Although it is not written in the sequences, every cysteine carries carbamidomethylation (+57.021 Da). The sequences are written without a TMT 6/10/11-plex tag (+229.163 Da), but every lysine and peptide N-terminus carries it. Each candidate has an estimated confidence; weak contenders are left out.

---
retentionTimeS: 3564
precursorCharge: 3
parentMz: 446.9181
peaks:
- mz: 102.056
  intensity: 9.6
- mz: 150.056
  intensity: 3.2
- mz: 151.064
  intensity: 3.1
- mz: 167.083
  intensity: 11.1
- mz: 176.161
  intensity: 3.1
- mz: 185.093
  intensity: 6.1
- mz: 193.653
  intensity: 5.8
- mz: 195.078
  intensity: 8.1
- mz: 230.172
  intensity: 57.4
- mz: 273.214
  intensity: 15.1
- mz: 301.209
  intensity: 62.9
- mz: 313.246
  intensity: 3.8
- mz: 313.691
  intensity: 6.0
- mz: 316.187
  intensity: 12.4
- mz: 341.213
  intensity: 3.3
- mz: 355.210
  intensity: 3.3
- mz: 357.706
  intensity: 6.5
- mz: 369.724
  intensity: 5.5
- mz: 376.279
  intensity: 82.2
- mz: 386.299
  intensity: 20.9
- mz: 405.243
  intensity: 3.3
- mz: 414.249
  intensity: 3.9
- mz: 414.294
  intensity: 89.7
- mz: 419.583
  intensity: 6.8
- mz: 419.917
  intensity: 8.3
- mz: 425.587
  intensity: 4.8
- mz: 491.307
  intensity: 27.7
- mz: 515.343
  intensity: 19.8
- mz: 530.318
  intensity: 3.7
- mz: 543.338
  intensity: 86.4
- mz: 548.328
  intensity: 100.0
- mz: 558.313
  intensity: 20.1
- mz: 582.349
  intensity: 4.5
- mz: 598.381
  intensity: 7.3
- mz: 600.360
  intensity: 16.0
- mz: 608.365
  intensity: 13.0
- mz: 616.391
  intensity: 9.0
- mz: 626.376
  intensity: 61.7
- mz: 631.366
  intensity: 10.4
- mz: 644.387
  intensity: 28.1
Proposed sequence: AIETM[Oxidation]GDK
Est. probability: 0.99
Not ruled out: -
PTMs: oxidation on M5
Calculated mass: 1337.7266 Da
Share of listed intensity explained: 81%
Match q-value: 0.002
Source protein: Biotin carboxylase (Dhaf_3507, B8FQ64)
Neutral mass: 1337.732 Da
Stretches of unproven order: none
Peak identities: [(102.056, "immonium E"), (230.172, "intact tag"), (273.214, "a1+"), (301.209, "b1+"), (376.279, "y1+"), (386.299, "a2+"), (414.294, "b2+"), (425.587, "p-CH4SO+++"), (491.307, "y2+"), (515.343, "a3+"), (530.318, "y3-H2O+"), (543.338, "b3+"), (548.328, "y3+"), (616.391, "a4+"), (626.376, "b4-H2O+"), (631.366, "y4-CH4SO+"), (644.387, "b4+")]

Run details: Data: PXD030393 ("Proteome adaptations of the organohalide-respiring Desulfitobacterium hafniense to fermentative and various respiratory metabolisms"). Species: Desulfitobacterium hafniense DCB-2. Recorded for this sample: strain: DCB-2; material: cells; extract: OFF-Gel peptide fraction; fraction: 02. The protease here was trypsin. Instrument = Orbitrap Fusion Lumos; fragmentation = HCD.